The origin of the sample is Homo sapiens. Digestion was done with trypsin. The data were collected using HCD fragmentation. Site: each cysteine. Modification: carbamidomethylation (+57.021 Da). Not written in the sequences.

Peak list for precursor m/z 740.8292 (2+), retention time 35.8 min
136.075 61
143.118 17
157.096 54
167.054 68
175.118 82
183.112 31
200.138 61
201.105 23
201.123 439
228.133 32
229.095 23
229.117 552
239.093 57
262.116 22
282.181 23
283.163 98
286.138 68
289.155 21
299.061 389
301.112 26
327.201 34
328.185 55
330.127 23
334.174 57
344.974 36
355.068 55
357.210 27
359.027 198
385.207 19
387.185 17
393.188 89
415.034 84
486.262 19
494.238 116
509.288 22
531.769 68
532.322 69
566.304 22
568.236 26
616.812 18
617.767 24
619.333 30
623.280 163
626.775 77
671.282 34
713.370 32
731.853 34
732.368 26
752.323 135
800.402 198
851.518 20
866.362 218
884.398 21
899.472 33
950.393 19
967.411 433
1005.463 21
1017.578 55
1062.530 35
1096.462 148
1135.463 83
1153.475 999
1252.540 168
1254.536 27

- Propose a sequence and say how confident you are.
  N[Deamidated]LVGETNEETSMR
Reliability: almost certain

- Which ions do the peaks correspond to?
  157.096 is internal VG, 175.118 is y1, 201.123 is a2, 229.117 is b2, 286.138 is internal VGE, 328.185 is b3, 357.210 is a4, 385.207 is b4, 387.185 is internal VGET, 393.188 is y3, 494.238 is y4, 568.236 is y10-18^2, 617.767 is y11-18^2, 623.280 is y5, 626.775 is y11^2, 752.323 is y6, 866.362 is y7, 950.393 is y8-17, 967.411 is y8, 1096.462 is y9, 1135.463 is y10-18, 1153.475 is y10, 1252.540 is y11

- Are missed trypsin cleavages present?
  None present.

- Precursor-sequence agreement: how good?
  The deviation from the calculated m/z of 740.8328 is -4.9 ppm.